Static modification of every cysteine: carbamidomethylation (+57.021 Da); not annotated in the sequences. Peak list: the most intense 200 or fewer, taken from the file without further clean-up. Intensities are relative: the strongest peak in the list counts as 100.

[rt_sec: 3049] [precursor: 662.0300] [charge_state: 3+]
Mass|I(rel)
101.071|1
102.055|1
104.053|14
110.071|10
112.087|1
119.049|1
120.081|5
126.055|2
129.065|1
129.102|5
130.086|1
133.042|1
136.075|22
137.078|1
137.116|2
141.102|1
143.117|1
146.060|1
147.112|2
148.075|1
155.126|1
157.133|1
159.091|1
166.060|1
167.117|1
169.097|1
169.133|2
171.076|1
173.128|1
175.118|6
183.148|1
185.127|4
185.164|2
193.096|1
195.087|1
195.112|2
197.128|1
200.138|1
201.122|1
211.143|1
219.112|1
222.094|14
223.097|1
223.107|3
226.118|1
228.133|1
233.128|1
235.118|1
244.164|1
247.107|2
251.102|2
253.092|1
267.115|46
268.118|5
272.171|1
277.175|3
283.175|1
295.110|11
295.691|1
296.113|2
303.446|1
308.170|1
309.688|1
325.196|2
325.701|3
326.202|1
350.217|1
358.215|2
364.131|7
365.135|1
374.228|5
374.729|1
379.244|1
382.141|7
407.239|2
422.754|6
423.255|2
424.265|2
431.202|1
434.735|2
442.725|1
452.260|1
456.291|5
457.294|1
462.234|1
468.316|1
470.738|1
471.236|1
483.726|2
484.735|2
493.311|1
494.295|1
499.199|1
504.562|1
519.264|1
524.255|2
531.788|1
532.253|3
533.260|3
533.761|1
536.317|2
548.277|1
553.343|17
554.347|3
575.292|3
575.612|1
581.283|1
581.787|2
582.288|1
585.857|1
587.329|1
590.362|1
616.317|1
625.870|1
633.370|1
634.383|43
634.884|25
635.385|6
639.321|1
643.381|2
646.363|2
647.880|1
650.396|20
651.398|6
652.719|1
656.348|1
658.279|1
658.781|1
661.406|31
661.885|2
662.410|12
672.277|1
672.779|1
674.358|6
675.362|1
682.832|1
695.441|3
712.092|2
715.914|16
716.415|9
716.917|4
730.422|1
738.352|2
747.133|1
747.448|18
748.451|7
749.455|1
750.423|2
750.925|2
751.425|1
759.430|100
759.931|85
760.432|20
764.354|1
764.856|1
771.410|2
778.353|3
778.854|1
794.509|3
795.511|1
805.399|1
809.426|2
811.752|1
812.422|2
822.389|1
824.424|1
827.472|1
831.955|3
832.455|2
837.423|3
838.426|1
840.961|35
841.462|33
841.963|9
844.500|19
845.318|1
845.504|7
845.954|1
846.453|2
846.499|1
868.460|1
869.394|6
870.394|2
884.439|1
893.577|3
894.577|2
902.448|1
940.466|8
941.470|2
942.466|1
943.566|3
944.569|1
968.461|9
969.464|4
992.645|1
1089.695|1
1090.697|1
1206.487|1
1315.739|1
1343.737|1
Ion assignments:
mz,ion
104.05,immonium M
112.09,immonium R-17
136.08,immonium Y
137.08,immonium Y iso1
141.10,internal PA-28
157.13,internal IA-28
167.12,internal PP-28
169.10,internal PA
169.13,internal VP-28
175.12,y1
183.15,internal PI-28
185.13,internal IA
195.11,internal PP
197.13,internal VP
211.14,internal PI
223.11,internal YS-28
251.10,internal YS
277.18,y5^2
325.20,internal PAR
325.70,y6^2
326.20,y6^2 iso1
374.23,y7^2
374.73,y7^2 iso1
422.75,y8^2
423.26,y8^2 iso1
424.27,internal PARV
456.29,y4
457.29,y4 iso1
536.32,y5-17
553.34,y5
554.35,y5 iso1
585.86,y11^2
625.87,y12-17^2
633.37,y6-17
634.38,y12^2
634.88,y12^2 iso1
635.39,y12^2 iso2
650.40,y6
651.40,y6 iso1
656.35,prec-17^3
715.91,y13^2
716.42,y13^2 iso1
716.92,y13^2 iso2
730.42,y7-17
747.45,y7
748.45,y7 iso1
749.46,y7 iso2
750.42,y14-18^2
750.93,y14-18^2 iso1
751.43,y14-18^2 iso2
759.43,y14^2
759.93,y14^2 iso1
760.43,y14^2 iso2
827.47,y8-17
831.96,y15-18^2
832.46,y15-18^2 iso1
840.96,y15^2
841.46,y15^2 iso1
841.96,y15^2 iso2
844.50,y8
845.50,y8 iso1
943.57,y9
944.57,y9 iso1
Possible identities:
1. RM[Oxidation]YSYPARVPPPPPIAR: strong, 90%
Molecular formula: C91H142N26O22S | Calculated mass: 1983.0513 Da | Precursor error: +8.5 ppm | Protein: Heterogeneous nuclear ribonucleoproteins C1/C2 (HNRNPC, P07910) | Position in protein: 135-151 | Observed mass: 1983.068 Da

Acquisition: Sample organism: Homo sapiens. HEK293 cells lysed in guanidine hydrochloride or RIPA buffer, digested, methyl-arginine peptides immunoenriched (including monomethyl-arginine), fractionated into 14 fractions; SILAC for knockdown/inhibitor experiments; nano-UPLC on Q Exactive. Conditions of this sample: strain: HEK293; material: cells; method: SILAC labelling; fraction: 04. MS2 fragmentation method: HCD.